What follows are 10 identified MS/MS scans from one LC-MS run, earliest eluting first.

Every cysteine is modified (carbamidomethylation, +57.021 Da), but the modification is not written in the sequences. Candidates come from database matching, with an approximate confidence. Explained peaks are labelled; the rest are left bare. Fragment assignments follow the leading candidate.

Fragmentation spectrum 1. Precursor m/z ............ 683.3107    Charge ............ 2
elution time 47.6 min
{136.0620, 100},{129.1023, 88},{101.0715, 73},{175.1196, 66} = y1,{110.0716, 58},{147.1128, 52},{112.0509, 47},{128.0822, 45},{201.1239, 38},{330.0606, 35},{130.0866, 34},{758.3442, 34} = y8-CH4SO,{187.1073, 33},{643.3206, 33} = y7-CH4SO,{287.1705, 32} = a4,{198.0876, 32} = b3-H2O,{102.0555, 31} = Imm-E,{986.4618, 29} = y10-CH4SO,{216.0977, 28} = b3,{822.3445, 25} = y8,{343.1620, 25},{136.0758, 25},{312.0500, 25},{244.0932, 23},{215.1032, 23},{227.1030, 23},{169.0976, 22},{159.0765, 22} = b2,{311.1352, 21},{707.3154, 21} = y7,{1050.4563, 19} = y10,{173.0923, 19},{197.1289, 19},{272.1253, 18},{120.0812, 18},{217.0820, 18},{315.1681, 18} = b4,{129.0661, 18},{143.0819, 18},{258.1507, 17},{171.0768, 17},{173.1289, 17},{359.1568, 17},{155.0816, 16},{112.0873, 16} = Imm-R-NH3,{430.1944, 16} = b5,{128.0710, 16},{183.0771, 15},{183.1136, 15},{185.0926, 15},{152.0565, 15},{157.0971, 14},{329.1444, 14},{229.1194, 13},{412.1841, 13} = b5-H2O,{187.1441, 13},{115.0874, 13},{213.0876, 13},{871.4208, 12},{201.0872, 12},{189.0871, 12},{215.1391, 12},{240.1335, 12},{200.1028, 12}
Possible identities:
1. ASGVDIDGAGAEM[+15.9949]R at M+1 [secure]
PTMs: oxidation on M13 | Cleavages seen: 7 of 13 | Precursor neutral mass: 1364.607 Da (M+1 peak)

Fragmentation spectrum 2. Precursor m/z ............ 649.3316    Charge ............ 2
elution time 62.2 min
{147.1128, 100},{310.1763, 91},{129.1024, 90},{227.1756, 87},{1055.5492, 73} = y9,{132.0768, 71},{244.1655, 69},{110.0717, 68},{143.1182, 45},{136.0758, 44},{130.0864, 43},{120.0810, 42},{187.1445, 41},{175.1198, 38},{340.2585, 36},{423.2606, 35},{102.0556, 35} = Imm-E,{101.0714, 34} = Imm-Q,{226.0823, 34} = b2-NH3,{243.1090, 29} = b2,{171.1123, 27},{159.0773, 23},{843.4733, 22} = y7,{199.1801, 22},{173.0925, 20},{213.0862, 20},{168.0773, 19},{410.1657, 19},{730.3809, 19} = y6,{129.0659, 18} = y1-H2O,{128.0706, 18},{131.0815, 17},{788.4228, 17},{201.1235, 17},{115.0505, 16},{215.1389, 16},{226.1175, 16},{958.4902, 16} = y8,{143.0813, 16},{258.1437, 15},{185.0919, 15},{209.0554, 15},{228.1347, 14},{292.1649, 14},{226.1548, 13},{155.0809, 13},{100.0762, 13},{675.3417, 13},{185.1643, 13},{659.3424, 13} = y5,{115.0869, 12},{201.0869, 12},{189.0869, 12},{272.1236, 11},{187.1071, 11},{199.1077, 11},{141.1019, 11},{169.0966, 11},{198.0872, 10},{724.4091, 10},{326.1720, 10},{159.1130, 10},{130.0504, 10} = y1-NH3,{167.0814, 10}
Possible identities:
1. NQPDLANIREQ [probable]
PTMs: none | Mass error: +4.9 ppm | Cleavages seen: 5 of 10 | Precursor neutral mass: 1296.649 Da | Specificity: one end was not made by the enzyme

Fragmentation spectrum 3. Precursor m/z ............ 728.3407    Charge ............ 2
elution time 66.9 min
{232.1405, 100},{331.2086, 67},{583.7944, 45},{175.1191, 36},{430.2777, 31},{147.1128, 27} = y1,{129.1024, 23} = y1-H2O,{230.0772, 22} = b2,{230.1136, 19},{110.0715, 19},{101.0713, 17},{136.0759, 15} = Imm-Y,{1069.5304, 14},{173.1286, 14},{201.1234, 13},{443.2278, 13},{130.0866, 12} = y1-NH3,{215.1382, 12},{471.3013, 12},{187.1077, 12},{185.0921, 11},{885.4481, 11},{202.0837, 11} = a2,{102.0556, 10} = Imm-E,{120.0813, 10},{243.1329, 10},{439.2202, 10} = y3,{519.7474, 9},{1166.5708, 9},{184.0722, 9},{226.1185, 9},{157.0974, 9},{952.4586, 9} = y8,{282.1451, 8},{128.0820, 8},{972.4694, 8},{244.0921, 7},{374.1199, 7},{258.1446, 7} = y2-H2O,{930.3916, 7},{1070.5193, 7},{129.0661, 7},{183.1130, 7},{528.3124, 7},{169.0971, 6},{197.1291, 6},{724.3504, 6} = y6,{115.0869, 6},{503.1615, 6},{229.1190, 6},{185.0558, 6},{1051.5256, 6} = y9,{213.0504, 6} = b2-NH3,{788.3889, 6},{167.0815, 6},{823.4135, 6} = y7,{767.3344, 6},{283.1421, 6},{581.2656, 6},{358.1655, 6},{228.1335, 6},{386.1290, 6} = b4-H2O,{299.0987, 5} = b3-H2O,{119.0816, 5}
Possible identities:
1. NDSSVEVDAVYEK at M+1 [secure]
PTMs: none | Cleavages seen: 7 of 12 | Precursor neutral mass: 1454.667 Da (M+1 peak)

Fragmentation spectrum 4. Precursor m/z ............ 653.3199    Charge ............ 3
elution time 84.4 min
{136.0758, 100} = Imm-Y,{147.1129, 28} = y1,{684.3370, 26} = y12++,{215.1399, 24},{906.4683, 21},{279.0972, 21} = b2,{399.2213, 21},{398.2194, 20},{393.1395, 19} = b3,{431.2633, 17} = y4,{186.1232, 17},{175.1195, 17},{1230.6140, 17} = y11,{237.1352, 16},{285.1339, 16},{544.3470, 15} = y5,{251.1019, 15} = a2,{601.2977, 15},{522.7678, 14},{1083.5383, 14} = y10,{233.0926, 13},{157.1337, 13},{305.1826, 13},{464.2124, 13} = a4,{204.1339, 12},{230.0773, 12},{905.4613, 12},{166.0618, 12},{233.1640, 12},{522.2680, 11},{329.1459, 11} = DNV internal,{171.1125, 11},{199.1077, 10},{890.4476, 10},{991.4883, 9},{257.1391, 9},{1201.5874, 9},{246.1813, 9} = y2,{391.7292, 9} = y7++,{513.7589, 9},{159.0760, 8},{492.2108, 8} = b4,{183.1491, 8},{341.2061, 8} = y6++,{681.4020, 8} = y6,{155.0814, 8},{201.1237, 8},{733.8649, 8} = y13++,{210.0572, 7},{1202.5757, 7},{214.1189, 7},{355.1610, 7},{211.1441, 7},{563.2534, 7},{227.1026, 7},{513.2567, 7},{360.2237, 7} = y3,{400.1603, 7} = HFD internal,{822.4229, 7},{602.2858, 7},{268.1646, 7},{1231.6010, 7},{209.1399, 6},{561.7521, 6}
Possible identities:
1. YDNVVHFDGETHLANVK [secure]
PTMs: none | Mass error: +2.5 ppm | Cleavages seen: 13 of 16 | Protein's organism: Caenorhabditis elegans | Precursor neutral mass: 1956.938 Da | Specificity: one end was not made by the enzyme

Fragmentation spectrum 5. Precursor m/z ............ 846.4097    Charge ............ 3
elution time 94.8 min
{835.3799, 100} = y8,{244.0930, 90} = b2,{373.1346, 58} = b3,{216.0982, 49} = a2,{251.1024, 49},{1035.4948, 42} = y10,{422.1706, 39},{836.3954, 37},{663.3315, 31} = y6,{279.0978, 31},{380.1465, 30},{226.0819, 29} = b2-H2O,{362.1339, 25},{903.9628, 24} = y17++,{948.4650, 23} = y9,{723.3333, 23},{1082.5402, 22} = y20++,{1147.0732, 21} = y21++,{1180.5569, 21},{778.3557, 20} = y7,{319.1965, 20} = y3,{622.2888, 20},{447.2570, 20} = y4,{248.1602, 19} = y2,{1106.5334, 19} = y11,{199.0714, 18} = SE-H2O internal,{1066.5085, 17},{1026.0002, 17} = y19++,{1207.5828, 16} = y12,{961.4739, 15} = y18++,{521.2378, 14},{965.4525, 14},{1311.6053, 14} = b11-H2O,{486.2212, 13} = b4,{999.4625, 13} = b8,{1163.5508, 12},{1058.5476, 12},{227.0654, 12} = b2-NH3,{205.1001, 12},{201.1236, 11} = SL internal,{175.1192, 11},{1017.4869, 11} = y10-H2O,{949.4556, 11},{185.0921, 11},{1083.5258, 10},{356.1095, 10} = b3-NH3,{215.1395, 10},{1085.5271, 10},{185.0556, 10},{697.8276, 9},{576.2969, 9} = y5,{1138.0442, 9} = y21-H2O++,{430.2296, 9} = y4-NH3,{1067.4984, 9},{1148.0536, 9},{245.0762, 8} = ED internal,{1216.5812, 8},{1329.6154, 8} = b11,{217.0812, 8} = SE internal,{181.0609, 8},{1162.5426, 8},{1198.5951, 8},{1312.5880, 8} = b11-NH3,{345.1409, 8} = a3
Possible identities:
1. NEELEDLRQTTTASLGDSEQATK at M+1 [secure]
PTMs: none | Cleavages seen: 17 of 22 | Protein's organism: Caenorhabditis elegans | Precursor neutral mass: 2536.207 Da (M+1 peak)

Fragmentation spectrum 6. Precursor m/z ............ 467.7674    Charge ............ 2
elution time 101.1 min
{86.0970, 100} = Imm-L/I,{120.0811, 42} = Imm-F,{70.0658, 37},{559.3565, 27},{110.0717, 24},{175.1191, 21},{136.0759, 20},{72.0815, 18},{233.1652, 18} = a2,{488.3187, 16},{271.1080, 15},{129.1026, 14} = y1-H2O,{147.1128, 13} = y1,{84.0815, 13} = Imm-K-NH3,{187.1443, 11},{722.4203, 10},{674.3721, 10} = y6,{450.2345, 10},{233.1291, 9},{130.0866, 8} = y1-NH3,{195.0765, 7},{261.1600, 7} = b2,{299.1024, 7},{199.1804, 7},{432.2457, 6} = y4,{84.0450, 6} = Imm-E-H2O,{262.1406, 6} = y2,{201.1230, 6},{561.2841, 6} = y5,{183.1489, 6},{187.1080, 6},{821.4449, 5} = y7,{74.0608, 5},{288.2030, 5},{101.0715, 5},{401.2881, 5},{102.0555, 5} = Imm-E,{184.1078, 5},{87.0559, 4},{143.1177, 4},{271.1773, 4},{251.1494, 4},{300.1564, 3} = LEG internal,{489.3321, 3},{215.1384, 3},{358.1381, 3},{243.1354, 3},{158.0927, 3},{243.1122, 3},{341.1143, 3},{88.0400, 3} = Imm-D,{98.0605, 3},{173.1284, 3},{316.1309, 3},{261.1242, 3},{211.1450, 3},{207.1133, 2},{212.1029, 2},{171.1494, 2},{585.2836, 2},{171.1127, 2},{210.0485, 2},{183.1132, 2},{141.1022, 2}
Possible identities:
1. IFLEGLDK [probable]
PTMs: none | Mass error: +3.3 ppm | Cleavages seen: 6 of 7 | Precursor neutral mass: 933.520 Da | Specificity: one end was not made by the enzyme

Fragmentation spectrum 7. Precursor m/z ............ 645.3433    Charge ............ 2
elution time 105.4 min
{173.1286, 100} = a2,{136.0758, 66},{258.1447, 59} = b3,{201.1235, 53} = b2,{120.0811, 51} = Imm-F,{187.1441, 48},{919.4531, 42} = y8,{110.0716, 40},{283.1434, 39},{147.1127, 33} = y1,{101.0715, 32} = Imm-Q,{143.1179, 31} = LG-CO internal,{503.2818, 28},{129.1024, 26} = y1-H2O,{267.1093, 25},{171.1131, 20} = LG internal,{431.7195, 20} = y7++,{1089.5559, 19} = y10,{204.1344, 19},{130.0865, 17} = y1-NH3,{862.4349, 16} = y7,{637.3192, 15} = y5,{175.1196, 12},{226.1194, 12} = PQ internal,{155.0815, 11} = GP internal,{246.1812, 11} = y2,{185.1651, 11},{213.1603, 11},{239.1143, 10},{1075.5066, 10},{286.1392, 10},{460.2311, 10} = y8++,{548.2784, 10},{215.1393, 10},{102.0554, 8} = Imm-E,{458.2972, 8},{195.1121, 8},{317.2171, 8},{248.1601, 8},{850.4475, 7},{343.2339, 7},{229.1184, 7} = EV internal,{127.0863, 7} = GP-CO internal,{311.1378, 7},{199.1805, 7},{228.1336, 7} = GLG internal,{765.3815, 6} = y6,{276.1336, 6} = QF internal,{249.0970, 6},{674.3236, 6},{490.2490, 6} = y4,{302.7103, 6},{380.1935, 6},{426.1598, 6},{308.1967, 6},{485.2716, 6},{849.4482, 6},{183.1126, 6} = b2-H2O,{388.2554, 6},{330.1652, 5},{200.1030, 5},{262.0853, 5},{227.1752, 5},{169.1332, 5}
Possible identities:
1. SLGLGPQFDEVK [secure]
PTMs: none | Mass error: +4.4 ppm | Cleavages seen: 9 of 11 | Protein's organism: Caenorhabditis elegans | Precursor neutral mass: 1288.672 Da | Specificity: one end was not made by the enzyme

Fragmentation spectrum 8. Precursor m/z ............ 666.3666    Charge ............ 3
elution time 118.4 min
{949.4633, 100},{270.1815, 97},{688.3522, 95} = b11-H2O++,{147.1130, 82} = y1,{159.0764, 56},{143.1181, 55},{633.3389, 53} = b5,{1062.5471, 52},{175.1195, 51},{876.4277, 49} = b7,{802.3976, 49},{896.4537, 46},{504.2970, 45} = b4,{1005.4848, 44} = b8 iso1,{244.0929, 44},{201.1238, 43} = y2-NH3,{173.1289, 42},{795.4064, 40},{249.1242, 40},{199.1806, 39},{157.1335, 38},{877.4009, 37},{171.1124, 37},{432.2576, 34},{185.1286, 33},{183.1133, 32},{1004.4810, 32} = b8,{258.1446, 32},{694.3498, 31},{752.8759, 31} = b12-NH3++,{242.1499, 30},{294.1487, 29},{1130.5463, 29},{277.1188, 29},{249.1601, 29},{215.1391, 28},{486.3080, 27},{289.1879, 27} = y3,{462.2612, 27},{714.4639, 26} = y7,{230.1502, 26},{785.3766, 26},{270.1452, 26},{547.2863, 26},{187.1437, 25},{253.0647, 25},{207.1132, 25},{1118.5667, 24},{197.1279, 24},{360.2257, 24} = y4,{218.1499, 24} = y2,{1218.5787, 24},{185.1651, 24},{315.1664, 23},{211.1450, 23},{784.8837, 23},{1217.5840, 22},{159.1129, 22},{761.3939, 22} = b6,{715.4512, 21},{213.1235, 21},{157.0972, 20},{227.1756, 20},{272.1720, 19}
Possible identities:
1. RLYAEQDQLYLQLAAAK at M+3 [secure]
PTMs: none | Cleavages seen: 10 of 16 | Protein's organism: Caenorhabditis elegans | Precursor neutral mass: 1996.078 Da (M+3 peak)

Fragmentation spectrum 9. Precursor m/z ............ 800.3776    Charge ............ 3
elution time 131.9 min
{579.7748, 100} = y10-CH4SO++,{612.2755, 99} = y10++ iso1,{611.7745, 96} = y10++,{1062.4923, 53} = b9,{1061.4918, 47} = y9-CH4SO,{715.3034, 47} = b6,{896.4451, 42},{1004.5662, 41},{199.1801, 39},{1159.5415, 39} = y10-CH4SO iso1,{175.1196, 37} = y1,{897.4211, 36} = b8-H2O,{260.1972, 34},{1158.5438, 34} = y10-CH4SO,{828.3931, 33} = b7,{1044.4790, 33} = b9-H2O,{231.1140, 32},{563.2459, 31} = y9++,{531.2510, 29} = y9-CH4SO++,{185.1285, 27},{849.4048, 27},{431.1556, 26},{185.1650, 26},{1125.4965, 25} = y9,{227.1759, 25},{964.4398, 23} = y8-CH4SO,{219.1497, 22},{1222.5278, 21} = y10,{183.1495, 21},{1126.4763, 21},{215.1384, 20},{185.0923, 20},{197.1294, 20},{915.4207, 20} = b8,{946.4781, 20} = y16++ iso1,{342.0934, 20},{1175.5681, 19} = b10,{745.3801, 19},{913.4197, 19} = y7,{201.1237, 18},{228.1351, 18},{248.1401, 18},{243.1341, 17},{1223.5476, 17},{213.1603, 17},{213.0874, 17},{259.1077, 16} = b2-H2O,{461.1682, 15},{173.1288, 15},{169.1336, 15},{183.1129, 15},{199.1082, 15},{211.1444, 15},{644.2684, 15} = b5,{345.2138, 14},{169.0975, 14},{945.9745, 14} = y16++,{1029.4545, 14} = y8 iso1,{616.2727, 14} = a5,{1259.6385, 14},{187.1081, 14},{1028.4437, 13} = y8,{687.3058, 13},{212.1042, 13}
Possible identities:
1. FETEHAISFIPPDGEYELM[+15.9949]R at M+2 [probable]
2. FETEHAISFIPP[+15.9949]DGEYELMR at M+2 [outside chance]
PTMs: oxidation on M19 | Cleavages seen: 11 of 19 | Protein's organism: Caenorhabditis elegans | Precursor neutral mass: 2398.111 Da (M+2 peak)

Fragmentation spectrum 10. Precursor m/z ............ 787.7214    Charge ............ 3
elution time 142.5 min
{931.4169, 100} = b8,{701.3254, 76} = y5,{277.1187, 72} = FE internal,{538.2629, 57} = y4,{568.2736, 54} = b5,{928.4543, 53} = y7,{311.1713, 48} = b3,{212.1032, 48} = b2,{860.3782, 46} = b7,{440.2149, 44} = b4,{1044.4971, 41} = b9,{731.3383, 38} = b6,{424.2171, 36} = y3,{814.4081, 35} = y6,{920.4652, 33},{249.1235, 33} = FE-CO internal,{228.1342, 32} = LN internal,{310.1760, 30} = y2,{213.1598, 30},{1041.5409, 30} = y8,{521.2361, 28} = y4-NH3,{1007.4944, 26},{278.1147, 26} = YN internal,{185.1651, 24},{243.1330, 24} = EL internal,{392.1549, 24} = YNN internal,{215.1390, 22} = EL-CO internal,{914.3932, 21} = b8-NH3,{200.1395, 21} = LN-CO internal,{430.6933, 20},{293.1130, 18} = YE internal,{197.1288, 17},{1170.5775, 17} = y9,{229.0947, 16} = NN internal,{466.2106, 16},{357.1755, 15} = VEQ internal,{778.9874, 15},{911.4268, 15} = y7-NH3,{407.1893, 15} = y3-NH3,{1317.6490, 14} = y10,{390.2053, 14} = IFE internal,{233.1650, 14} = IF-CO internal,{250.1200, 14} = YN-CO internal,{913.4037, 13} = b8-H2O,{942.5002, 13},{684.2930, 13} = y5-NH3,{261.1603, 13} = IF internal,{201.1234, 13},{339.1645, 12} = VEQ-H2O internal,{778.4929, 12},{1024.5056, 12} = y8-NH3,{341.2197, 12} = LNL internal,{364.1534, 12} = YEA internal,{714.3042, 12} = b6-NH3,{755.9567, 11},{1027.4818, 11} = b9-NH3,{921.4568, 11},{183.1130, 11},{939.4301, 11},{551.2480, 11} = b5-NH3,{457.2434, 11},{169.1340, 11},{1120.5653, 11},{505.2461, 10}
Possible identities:
1. PNVEQYEAIFELNLYNNYK [secure]
PTMs: none | Mass error: +4.2 ppm | Cleavages seen: 16 of 18 | Protein's organism: Caenorhabditis elegans | Precursor neutral mass: 2360.142 Da

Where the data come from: Species in the dataset: Caenorhabditis elegans and Homo sapiens. Protease used: trypsin. Instrument: Q Exactive HF; fragmentation: HCD.